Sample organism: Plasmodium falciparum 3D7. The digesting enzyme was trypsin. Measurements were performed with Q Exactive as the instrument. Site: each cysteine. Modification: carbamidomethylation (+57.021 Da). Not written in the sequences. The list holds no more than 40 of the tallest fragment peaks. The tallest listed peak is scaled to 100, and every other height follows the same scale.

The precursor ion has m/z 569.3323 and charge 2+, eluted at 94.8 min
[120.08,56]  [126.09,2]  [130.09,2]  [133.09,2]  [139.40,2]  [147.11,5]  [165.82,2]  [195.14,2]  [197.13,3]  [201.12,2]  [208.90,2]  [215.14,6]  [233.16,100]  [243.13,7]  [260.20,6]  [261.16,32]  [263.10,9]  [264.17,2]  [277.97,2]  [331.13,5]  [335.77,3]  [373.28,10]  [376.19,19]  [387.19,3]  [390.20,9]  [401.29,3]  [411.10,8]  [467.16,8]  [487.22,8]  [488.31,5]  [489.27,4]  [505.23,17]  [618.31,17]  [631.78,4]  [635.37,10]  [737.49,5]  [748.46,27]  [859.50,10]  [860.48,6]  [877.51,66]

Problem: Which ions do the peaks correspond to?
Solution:
147.11	y(1)
260.20	y(2)
373.28	y(3)
488.31	y(4)
635.37	y(5)
748.46	y(6)
877.51	y(7)
261.16	b(2)
390.20	b(3)
130.09	y(1)-17
859.50	y(7)-18
860.48	y(7)-17
233.16	a(2)
215.14	int LE-28
243.13	int LE
263.10	int FD
376.19	int IFD
489.27	int IFDI
505.23	int EIFD

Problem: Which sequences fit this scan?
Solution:
#1 FLEIFDIIK [99%]

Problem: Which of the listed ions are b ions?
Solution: b2 and b3.

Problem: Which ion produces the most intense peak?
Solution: For m/z 233.16, the assignment is a(2): the first 2 residues (FL), charge 1+, minus CO.

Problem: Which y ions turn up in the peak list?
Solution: y1, y2, y3, y4, y5, y6 and y7.

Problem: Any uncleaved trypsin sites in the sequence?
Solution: Missed sites: 0.